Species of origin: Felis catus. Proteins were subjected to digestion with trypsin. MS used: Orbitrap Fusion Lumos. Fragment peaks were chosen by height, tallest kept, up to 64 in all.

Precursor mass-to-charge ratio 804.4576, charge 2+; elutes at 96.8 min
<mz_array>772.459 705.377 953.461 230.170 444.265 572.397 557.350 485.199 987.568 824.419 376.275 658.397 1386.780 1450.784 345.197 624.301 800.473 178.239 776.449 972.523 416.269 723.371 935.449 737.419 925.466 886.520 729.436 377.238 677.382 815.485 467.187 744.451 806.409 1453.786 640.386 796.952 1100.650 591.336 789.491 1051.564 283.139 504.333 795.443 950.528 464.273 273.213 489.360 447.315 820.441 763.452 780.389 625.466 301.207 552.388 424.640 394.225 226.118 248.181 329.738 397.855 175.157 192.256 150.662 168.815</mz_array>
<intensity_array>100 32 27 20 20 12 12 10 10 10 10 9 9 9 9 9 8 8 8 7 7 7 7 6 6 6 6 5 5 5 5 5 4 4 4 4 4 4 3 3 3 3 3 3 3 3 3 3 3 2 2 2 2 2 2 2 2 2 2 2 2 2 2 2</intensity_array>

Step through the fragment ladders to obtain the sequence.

Precursor: m/z 804.4576; charge: 2+; neutral mass: 1606.901 Da.

The y ladder begins at 19.018 (water plus a proton) and is read from the C-terminus:
y1 376.275: +357.257 = K(+229.16)
y2 489.360: +113.085 = L/I
y 950.528: +461.168 = a gap that this step does not resolve
y 1051.564: +101.036 = T
Gap from the last y ion to MH+: 556.34 = a gap that this step does not resolve

From a start of one proton (1.007), the b ions read from the N-terminal end:
b1 345.197: +344.190 = D with the terminal +229.16
b2 444.265: +99.068 = V
b3 557.350: +113.085 = L/I
b4 658.397: +101.047 = T
b5 729.436: +71.039 = A
b6 800.473: +71.037 = A
b8 972.523: +172.050 = a gap that could be D + G
Remainder from the last b ion to MH+ minus water: 617.37 = a gap that this step does not resolve

Across the two ladders, b 972.523 to the complement of y 489.360: 147.03 = M(+15.99)

That gives [TMT6plex]-DVLTAA[172.050]M[Oxidation]LK[TMT6plex]; these steps do not settle the rest. Each L may be isoleucine.

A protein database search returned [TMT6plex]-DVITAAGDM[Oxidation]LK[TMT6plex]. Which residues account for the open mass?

- GD: calculated 172.048, observed 172.050
Its calculated mass is 1606.901 Da, and the precursor gives 1606.901.

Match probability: 0.99
Labelled peaks: 376.275 (y(1)) | 489.360 (y(2)) | 950.528 (y(7)) | 1051.564 (y(8)) | 345.197 (b(1)) | 444.265 (b(2)) | 557.350 (b(3)) | 658.397 (b(4)) | 729.436 (b(5)) | 800.473 (b(6)) | 972.523 (b(8)) | 572.397 (y(3)-CH4SO) | 744.451 (y(5)-CH4SO) | 815.485 (y(6)-CH4SO) | 886.520 (y(7)-CH4SO) | 987.568 (y(8)-CH4SO) | 1100.650 (y(9)-CH4SO) | 640.386 (b(4)-H2O) | 416.269 (a(2)) | 772.459 (prec-CH4SO++) | 230.170 (whole tag)